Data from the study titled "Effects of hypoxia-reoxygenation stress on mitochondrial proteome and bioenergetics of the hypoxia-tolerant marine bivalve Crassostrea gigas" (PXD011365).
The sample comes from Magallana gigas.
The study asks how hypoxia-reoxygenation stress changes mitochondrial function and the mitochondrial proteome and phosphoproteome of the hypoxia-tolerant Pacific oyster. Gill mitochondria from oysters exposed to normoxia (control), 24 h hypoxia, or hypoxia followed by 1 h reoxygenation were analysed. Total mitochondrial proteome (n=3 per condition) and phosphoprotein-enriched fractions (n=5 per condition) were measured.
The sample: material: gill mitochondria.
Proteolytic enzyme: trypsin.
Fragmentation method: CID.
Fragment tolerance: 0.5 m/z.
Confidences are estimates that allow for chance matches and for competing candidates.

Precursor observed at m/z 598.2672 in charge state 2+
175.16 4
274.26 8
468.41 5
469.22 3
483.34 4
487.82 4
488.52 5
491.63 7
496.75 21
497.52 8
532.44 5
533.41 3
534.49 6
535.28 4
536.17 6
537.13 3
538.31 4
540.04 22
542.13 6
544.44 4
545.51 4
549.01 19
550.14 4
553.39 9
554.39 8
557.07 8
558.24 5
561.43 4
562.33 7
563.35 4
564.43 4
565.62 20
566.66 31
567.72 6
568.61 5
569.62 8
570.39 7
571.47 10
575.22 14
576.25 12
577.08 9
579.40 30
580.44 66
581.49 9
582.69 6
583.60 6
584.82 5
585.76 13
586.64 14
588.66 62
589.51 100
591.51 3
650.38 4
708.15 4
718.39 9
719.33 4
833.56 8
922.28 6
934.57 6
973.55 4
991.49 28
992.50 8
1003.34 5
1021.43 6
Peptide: GM[+15.9949]GTDDDTLVR
Reliability: firm
Competing matches: -
Mods: oxidation on M2
Elemental formula: C46H78N14O21S
Mass error: +1.0 ppm
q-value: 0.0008
Neutral mass: 1194.520 Da
Peak identities: 175.16 y1 | 274.26 y2 | 488.52 y4 | 569.62 y10++ | 575.22 b6-H2O | 589.51 p-H2O++ | 708.15 b7 | 718.39 y6 | 719.33 y6 iso1 | 833.56 y7 | 922.28 b9 | 934.57 y8 | 973.55 y9-H2O | 991.49 y9 | 992.50 y9 iso1 | 1003.34 b10-H2O | 1021.43 b10